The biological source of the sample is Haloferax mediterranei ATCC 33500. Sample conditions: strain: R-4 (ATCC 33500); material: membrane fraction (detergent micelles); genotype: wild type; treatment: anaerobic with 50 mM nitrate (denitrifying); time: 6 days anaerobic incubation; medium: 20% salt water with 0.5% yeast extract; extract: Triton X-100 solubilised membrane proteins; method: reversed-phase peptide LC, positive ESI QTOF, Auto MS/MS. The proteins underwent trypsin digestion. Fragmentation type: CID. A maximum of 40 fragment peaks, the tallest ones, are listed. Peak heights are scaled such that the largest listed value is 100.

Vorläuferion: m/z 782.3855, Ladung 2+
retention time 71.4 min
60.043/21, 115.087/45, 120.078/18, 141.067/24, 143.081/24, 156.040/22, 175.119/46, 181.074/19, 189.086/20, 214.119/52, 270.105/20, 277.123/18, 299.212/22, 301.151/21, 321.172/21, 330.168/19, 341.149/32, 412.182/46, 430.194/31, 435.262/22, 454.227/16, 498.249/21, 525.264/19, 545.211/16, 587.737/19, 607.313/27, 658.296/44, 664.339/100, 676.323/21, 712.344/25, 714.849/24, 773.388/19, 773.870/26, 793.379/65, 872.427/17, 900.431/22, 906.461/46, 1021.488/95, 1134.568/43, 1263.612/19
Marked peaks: y1 = 175.119, y3 = 435.262, y5 = 607.313, y6 = 664.339, y7 = 793.379, y8 = 906.461, y9 = 1021.488, y10 = 1134.568, y11 = 1263.612, b2 = 143.081, b3 = 214.119, b4 = 301.151, b5 = 430.194, b7 = 658.296, b9 = 900.431, b5-H2O = 412.182, b6-H2O = 525.264, a2 = 115.087, a9 = 872.427, p-H2O(2+) = 773.388, p-NH3(2+) = 773.870, Imm-S = 60.043, Imm-F = 120.078
Best candidate: AAASELDLEGGDFIR (very strong)
PTMs: none
Chemical formula: C67H106N18O25
Error: -0.8 ppm
Share of listed intensity explained: 71%
Cleavages seen: 11 of 14
From protein: AAA family ATPase (spoVK, I3R831)
Organism: Haloferax mediterranei
Precursor neutral mass: 1562.756 Da
Order taken from the database: G11-D12, F13-I14